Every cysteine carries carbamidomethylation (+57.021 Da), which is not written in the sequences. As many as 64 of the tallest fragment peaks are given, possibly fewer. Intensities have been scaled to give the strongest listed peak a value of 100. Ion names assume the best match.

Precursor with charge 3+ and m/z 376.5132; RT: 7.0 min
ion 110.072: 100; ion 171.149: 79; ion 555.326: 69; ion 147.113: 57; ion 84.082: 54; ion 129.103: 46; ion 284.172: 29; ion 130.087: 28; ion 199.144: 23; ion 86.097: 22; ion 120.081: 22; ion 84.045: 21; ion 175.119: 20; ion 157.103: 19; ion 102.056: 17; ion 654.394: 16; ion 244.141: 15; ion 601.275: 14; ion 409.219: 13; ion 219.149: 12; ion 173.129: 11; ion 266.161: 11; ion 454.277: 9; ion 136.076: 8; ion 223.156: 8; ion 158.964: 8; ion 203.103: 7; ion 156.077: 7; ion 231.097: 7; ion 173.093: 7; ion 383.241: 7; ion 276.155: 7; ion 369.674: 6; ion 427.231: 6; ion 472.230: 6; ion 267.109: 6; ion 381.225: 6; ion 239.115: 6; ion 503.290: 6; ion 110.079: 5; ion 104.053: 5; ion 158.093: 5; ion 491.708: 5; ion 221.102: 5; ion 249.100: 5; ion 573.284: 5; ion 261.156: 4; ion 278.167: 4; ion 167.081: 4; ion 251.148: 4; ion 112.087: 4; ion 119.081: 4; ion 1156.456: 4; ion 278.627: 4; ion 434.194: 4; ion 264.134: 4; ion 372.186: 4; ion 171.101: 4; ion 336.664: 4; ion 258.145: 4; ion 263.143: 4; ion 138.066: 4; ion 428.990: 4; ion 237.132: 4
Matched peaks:
84.05 imm. E-H2O
84.08 imm. K-NH3
102.06 imm. E
104.05 imm. M
110.07 imm. H
112.09 imm. R-NH3
129.10 y1-H2O
130.09 y1-NH3
147.11 y1
171.10 b3++
244.14 b2
261.16 y2
264.13 y4++
369.67 b6++
372.19 y3-H2O
434.19 b7++
472.23 b4
573.28 a5
601.28 b5
What it could be:
1. RSPMEHENK, probability 99%
Mods: none
Molecular formula: C45H74N16O16S
Calculated mass: 1126.5189 Da
Mass error: -1.0 ppm
Intensity explained: 43%
Bond coverage: 7 of 8
Neutral mass: 1126.518 Da
Order not shown by the fragments: R1-S2
Probably mixed in: VVTAVHK, charge 2, m/z 377.23; its peaks: b2 199.14, y2 284.17, y3 383.24, y4 454.28, y5 555.33, y6 654.39

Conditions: Cleavage enzyme: trypsin. Method used for fragmentation: HCD.